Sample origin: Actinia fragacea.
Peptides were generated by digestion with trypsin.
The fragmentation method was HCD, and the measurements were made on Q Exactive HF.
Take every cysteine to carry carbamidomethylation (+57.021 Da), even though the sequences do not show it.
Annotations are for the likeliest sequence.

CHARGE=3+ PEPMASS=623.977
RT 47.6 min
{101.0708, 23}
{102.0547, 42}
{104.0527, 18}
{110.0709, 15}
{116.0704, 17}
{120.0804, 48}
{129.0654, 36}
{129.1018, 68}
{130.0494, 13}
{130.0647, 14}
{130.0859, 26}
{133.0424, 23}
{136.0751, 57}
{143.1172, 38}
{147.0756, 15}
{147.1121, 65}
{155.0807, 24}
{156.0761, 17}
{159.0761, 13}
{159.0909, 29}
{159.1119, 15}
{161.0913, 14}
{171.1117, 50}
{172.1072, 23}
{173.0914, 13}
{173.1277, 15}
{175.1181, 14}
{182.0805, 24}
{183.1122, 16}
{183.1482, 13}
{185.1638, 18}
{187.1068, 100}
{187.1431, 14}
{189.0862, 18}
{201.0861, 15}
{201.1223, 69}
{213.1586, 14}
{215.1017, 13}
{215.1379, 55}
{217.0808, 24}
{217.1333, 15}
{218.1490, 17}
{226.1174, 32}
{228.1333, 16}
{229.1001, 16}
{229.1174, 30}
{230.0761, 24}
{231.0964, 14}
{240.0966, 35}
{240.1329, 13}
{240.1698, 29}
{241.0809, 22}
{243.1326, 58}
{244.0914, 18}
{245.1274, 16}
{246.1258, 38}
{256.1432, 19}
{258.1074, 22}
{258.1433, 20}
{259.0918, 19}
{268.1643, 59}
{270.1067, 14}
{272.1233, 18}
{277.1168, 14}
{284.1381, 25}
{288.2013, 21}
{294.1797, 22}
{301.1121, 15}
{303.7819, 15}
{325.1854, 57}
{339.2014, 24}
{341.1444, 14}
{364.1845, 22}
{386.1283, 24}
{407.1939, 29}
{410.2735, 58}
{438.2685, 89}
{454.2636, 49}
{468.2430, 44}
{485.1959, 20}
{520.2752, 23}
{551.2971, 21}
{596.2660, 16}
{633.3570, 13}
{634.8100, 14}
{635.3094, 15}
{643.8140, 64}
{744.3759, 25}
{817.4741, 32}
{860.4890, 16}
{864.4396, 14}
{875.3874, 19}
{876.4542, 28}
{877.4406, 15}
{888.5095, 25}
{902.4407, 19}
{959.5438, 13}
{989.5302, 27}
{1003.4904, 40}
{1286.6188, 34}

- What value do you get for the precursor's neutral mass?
  (m/z − 1.00728) × 3 = 1868.909 Da.

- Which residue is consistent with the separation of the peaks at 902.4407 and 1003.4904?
  A difference of 101.0497 is observed; it matches threonine (T), residue mass 101.0477.

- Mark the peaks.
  [(147.1121, "y_1"), (294.1797, "y_2"), (183.1122, "y_3²⁺"), (240.1329, "y_4²⁺"), (744.3759, "y_7"), (902.4407, "y_9"), (1003.4904, "y_10"), (1286.6188, "y_12"), (643.8140, "y_12²⁺"), (171.1117, "b_2"), (129.1018, "y_1-H2O"), (130.0859, "y_1-NH3"), (634.8100, "y_12-H2O²⁺"), (143.1172, "a_2"), (226.1174, "internal GAP"), (230.0761, "internal DGG"), (301.1121, "internal DGGA"), (110.0709, "H immonium"), (120.0804, "F immonium"), (159.0909, "W immonium"), (635.3094, "y_12-H2O²⁺ isotope")]

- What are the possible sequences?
  IGLDGGAPWTSAGHANAFK
P(correct): 99%

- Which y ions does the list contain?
  y1, y2, y3, y4, y7, y9, y10 and y12.

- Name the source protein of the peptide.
  Profilin (LOC116295971, A0A6P8HWP0, Actinia tenebrosa), residues 29 to 47.